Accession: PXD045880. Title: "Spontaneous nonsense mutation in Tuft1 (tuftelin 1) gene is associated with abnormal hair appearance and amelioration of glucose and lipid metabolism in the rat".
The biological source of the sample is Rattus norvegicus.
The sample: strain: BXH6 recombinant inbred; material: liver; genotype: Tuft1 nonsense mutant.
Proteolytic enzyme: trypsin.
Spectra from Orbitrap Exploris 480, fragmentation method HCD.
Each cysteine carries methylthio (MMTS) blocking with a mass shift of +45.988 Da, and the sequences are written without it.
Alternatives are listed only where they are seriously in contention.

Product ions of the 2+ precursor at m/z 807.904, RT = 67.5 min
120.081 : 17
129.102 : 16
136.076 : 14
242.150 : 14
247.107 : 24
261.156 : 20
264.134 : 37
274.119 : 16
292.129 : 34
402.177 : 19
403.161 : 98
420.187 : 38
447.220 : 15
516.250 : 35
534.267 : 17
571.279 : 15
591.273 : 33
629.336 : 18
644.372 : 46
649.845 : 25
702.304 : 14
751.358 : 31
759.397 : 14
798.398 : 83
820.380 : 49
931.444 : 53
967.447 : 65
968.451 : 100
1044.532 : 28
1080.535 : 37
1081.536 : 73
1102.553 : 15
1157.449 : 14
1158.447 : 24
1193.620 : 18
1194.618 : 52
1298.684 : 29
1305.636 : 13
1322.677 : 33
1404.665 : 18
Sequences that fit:
- LPSDSALGDDPASLTR	probable, 90%
Molecular formula: C67H111N19O27 | Intensity explained: 16% | Cleavages seen: 6 of 15 | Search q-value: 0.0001 | Measured neutral mass: 1613.793 Da
Fragment matches:
120.081 : 17 "none"
129.102 : 16 "none"
136.076 : 14 "none"
242.150 : 14 "none"
247.107 : 24 "none"
261.156 : 20 "none"
264.134 : 37 "none"
274.119 : 16 "none"
292.129 : 34 "none"
402.177 : 19 "none"
403.161 : 98 "none"
420.187 : 38 "none"
447.220 : 15 "none"
516.250 : 35 "none"
534.267 : 17 "none"
571.279 : 15 "b6"
591.273 : 33 "none"
629.336 : 18 "none"
644.372 : 46 "y6"
649.845 : 25 "none"
702.304 : 14 "none"
751.358 : 31 "y15^2+"
759.397 : 14 "y7"
798.398 : 83 "none"
820.380 : 49 "none"
931.444 : 53 "y9"
967.447 : 65 "none"
968.451 : 100 "none"
1044.532 : 28 "y10"
1080.535 : 37 "none"
1081.536 : 73 "none"
1102.553 : 15 "none"
1157.449 : 14 "none"
1158.447 : 24 "none"
1193.620 : 18 "none"
1194.618 : 52 "none"
1298.684 : 29 "none"
1305.636 : 13 "none"
1322.677 : 33 "none"
1404.665 : 18 "y14"